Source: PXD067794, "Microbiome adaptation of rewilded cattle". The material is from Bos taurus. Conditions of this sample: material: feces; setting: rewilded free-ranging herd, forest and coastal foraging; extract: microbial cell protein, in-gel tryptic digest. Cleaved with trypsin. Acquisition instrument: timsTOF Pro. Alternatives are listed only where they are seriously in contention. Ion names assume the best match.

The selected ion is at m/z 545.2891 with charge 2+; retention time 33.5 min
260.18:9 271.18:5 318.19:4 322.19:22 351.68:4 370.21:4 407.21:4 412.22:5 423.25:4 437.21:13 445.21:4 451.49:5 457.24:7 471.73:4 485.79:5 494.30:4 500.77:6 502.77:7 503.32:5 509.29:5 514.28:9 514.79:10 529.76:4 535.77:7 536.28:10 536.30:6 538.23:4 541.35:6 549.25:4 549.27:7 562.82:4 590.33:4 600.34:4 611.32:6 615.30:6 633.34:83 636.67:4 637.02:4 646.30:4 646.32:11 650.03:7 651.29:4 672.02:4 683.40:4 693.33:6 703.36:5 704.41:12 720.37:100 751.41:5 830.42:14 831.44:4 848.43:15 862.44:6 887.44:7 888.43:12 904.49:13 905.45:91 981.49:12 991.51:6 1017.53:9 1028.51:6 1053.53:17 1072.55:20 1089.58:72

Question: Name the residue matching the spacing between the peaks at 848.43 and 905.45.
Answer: Gap of 57.02 observed, consistent with residue mass 57.02 for glycine (G).

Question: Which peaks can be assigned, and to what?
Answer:
y2 +FR	322.19
y3 +D	437.21
y4 +V	536.28
y5 +P	633.34
y6 +S	720.37
y7 +Q	848.43
y8 +G	905.45
b4	370.21
b5 +S	457.24
y6-H2O 2+	351.68
y7-H2O	830.42
y8-H2O	887.44
y8-NH3	888.43
y9-H2O 2+	500.77
int QSPV	412.22

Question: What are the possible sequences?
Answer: ALGQSPVDFR, 99%

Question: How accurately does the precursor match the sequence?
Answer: The calculated value is m/z 545.2880, and the resulting error is +2.0 ppm.

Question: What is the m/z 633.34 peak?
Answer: That's y5 at m/z 633.34, in other words the last 5 residues (PVDFR), charge 1+.